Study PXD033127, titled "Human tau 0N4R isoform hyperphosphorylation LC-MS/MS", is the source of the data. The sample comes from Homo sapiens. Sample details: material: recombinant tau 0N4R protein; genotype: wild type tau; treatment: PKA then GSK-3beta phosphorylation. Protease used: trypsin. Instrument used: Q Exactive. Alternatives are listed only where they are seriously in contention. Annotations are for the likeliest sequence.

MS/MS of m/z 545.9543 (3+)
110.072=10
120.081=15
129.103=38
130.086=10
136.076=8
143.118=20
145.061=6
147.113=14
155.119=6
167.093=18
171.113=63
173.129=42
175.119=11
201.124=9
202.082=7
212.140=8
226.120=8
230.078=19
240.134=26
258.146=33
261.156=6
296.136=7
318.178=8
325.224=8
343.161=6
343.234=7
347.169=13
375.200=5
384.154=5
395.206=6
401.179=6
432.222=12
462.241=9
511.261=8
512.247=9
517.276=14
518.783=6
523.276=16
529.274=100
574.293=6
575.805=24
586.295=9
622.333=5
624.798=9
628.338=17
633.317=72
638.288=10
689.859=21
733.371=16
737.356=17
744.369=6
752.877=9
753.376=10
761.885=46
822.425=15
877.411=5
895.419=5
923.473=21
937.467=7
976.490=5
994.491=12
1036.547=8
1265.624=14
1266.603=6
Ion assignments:
- 147.11: y1 +K
- 261.16: y2 +N
- 318.18: y3 +G
- 375.20: y4 +G
- 432.22: y5 +G
- 529.27: y6 +P
- 628.34: y7 +V
- 822.43: y8 +H(cam)
- 923.47: y9 +T
- 462.24: y9(2+)
- 1036.55: y10 +I
- 518.78: y10(2+)
- 575.81: y11(2+) +N
- 1265.62: y12 +D
- 633.32: y12(2+)
- 689.86: y13(2+) +L
- 733.37: y14(2+) +S
- 761.89: y15(2+) +G
- 171.11: b2 +IG
- 258.15: b3 +S
- 129.10: y1-H2O
- 130.09: y1-NH3
- 512.25: y6-NH3
- 624.80: y12-NH3(2+)
- 752.88: y15-H2O(2+)
- 753.38: y15-NH3(2+)
- 240.13: b3-H2O
- 622.33: b12-H2O(2+)
- 143.12: a2
- 145.06: int. GS
- 173.13: int. SL-CO
- 201.12: int. SL
- 202.08: int. DN-CO
- 230.08: int. DN
- 296.14: int. TH(cam)
- 343.16: int. LDN
- 395.21: int. TH(cam)V
- 110.07: imm(H)
Peptide: IGSLDNITH(cam)VPGGGNK
Match probability: 90%
Chemical formula: C69H114N22O24; Monoisotopic mass: 1634.8376 Da; Precursor error: +2.1 ppm; Share of listed intensity explained: 76%; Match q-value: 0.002; Protein's organism: Homo sapiens; Residues whose order the peaks leave open: none